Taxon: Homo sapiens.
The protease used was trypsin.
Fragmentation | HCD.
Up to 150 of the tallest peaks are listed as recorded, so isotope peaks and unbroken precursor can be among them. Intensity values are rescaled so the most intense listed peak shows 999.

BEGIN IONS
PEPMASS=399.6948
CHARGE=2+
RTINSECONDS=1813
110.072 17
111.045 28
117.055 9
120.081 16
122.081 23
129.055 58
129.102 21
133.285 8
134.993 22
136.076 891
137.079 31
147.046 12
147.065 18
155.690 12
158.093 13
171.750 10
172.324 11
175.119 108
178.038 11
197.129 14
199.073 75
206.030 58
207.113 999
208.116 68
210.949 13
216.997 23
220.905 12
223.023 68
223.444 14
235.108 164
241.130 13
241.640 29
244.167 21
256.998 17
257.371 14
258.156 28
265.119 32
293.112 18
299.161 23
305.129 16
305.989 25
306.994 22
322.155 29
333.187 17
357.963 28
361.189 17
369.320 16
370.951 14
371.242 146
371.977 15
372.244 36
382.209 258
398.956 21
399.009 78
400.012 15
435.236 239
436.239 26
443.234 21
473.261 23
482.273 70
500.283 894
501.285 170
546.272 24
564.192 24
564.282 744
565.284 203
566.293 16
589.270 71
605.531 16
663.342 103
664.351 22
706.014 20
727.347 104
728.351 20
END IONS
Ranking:
* AYEIM[Oxidation]R [99%]
Modifications: oxidation on M5; Formula: C34H55N9O11S; Calculated mass: 797.3742 Da; Bond coverage: 5 of 5; Taxon: Homo sapiens; Observed mass: 797.375 Da; Residues whose order the peaks leave open: none
Fragment ions:
136.076 → Y immonium
137.079 → Y immonium iso1
158.093 → y1-NH3+
175.119 → y1+
207.113 → a2+
208.116 → a2+ iso1
235.108 → b2+
258.156 → y2-CH4SO+
265.119 → int(YE-CO)
293.112 → int(YE)
305.129 → y2-NH3+
322.155 → y2+
371.242 → y3-CH4SO+
372.244 → y3-CH4SO+ iso1
435.236 → y3+
436.239 → y3+ iso1
500.283 → y4-CH4SO+
501.285 → y4-CH4SO+ iso1
546.272 → y4-H2O+
564.282 → y4+
565.284 → y4+ iso1
663.342 → y5-CH4SO+
664.351 → y5-CH4SO+ iso1
727.347 → y5+
728.351 → y5+ iso1